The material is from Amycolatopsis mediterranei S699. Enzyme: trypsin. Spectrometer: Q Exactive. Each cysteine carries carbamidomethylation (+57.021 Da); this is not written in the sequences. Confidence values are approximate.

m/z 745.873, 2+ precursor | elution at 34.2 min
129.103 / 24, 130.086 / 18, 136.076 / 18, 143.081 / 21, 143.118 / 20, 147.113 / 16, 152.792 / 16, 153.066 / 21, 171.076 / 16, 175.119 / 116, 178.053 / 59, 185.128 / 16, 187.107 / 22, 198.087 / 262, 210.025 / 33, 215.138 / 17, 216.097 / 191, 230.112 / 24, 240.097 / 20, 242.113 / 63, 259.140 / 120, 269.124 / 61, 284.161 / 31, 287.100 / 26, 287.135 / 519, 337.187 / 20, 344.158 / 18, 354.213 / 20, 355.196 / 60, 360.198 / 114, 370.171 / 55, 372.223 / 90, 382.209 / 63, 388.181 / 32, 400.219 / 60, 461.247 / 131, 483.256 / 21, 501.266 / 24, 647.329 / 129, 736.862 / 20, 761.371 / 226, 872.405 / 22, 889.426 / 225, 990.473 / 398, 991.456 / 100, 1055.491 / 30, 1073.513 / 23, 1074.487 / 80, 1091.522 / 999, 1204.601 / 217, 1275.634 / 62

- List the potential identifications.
  GSAAITTQNWTGQR (confidence 99%)

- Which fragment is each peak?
  143.081 -> internal AA; 175.119 -> y1; 185.128 -> internal AI; 198.087 -> b3-H2O; 215.138 -> internal IT; 216.097 -> b3; 230.112 -> internal TQ; 259.140 -> a4; 269.124 -> b4-H2O; 287.135 -> b4; 344.158 -> internal TQN; 360.198 -> y3; 372.223 -> a5; 382.209 -> b5-H2O; 400.219 -> b5; 461.247 -> y4; 483.256 -> b6-H2O; 501.266 -> b6; 647.329 -> y5; 736.862 -> p-H2O 2+; 761.371 -> y6; 872.405 -> y7-NH3; 889.426 -> y7; 990.473 -> y8; 1073.513 -> y9-H2O; 1074.487 -> y9-NH3; 1091.522 -> y9; 1204.601 -> y10; 1275.634 -> y11

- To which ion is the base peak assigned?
  Identity of m/z 1091.522: y9 - the last 9 residues (TTQNWTGQR), charge 1+.

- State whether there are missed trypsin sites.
  No, none.

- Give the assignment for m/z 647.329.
  Ion y5 is the peak at m/z 647.329: the last 5 residues (WTGQR), charge 1+.